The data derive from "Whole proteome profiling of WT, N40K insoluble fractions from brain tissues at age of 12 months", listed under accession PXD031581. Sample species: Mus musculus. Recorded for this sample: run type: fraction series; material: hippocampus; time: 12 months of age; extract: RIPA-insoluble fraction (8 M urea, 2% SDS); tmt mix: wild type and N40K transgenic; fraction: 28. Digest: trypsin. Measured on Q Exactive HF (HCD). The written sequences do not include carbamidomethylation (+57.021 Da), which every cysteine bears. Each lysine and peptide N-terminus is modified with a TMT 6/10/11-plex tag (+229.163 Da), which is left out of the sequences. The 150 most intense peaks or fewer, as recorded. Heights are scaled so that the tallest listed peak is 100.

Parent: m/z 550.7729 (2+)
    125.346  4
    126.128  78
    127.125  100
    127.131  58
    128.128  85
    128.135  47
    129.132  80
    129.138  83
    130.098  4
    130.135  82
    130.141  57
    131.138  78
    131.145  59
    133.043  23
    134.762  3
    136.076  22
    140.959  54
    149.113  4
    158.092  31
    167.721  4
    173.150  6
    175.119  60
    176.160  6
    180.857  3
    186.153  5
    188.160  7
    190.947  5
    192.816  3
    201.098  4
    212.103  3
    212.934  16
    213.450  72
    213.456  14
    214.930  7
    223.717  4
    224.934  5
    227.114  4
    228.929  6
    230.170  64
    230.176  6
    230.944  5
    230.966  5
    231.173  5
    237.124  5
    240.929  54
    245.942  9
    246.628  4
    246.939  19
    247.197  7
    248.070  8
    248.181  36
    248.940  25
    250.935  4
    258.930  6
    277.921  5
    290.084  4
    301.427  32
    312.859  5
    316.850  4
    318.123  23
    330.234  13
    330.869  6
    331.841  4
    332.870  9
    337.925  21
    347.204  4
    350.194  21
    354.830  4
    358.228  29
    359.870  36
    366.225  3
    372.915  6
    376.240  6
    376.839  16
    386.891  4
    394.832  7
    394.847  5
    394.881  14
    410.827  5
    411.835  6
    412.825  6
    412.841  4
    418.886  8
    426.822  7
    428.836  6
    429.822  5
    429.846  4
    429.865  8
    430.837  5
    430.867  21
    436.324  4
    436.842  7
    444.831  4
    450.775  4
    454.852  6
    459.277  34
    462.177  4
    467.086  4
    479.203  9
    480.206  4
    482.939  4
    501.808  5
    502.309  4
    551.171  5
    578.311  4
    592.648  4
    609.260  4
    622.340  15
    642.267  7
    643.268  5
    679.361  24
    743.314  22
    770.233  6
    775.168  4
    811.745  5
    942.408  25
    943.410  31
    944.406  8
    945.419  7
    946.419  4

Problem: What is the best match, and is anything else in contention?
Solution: QTYGSCR
Confidence: very high, 98%

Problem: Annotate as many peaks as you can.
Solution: 175.119 y1, 479.203 y4, 642.267 y5, 743.314 y6, 358.228 b1, 459.277 b2, 622.340 b3, 679.361 b4, 158.092 y1-NH3, 318.123 y2-NH3, 462.177 y4-NH3, 330.234 a1, 133.043 imm(C(cam)), 136.076 imm(Y), 230.170 intact tag, 126.128 reporter, 127.125 reporter, 127.131 reporter, 128.128 reporter, 128.135 reporter, 129.132 reporter, 129.138 reporter, 130.135 reporter, 130.141 reporter, 131.138 reporter, 131.145 reporter, 480.206 y4 M+1, 643.268 y5 M+1

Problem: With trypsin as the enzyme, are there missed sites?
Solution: It has none.

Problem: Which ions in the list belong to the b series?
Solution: b1, b2, b3 and b4.

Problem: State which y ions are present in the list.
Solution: y1, y4, y5 and y6.

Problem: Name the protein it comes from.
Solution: Serine beta-lactamase-like protein LACTB, mitochondrial (Lactb, Q9EP89), residues 475 to 481.